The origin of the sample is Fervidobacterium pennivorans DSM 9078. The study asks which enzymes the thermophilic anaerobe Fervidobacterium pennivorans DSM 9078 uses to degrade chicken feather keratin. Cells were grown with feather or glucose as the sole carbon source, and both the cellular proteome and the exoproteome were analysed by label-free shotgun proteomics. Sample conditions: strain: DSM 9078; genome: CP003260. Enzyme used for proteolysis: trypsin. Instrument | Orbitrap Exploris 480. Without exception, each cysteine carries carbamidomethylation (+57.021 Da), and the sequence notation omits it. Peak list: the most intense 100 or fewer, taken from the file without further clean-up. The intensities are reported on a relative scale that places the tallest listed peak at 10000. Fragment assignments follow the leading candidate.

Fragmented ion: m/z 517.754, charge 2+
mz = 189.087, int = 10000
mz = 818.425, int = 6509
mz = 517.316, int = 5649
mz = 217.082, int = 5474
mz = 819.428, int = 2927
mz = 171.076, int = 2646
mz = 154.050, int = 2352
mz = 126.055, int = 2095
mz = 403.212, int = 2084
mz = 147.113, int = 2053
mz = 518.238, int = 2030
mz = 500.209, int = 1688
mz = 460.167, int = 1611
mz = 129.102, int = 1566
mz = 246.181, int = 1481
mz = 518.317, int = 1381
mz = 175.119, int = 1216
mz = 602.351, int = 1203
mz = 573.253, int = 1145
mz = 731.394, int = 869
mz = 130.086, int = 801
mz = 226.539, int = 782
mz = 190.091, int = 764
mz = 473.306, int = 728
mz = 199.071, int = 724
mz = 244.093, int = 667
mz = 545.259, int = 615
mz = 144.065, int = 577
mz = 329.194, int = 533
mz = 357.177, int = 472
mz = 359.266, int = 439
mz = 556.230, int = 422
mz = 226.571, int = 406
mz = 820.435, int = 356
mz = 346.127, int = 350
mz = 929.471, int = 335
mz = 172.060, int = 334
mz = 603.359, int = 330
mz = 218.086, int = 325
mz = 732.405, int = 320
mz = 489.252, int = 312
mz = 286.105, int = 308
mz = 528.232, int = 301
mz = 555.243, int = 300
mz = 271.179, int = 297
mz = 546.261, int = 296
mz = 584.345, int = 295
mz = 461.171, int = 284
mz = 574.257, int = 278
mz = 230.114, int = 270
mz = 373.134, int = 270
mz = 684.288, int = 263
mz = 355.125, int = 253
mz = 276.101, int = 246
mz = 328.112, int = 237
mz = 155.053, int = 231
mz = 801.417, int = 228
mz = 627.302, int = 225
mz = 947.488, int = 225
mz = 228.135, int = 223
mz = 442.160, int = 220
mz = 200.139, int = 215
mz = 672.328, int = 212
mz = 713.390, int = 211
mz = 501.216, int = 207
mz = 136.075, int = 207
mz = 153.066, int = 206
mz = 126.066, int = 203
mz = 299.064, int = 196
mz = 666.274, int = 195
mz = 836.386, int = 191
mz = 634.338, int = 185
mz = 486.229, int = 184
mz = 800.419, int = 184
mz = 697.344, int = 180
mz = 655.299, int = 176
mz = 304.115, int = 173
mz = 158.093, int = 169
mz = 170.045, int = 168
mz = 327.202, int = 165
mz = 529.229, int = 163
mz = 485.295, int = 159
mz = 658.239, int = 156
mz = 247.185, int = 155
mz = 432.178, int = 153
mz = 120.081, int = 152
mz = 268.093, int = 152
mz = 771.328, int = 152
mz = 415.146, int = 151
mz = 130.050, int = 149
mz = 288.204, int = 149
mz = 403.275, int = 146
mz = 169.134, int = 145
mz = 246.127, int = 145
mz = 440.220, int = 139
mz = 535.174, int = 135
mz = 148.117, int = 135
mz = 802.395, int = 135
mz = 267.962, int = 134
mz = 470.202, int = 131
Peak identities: 189.087 = a2 | 818.425 = y7 | 217.082 = b2 | 819.428 = y7+i | 147.113 = y1 | 460.167 = internal SEEN | 129.102 = y1-H2O | 246.181 = y2 | 602.351 = y5 | 731.394 = y6 | 130.086 = y1-NH3 | 190.091 = a2+i | 473.306 = y4 | 199.071 = b2-H2O | 244.093 = internal EN | 357.177 = internal ENI | 359.266 = y3 | 820.435 = y7+2i | 346.127 = internal ESE | 603.359 = y5+i | 218.086 = b2+i | 286.105 = b3-H2O | 584.345 = y5-H2O | 461.171 = internal SEEN+i | 373.134 = internal EEN | 355.125 = internal EEN-H2O | 328.112 = internal ESE-H2O | 228.135 = internal NI | 200.139 = internal NI-CO | 713.390 = y6-H2O | 800.419 = y7-H2O | 304.115 = b3 | 327.202 = internal NIV | 658.239 = b6-H2O | 247.185 = y2+i | 415.146 = b4-H2O | 148.117 = y1+i
Ranked matches:
1. SESEENIVK (prob. 99%)
Modifications: none
Calculated monoisotopic mass: 1033.4928 Da
Protein's organism: Fervidobacterium pennivorans
Observed mass: 1033.493 Da
Specificity: one end was not made by the enzyme
Order not shown by the fragments: S1-E2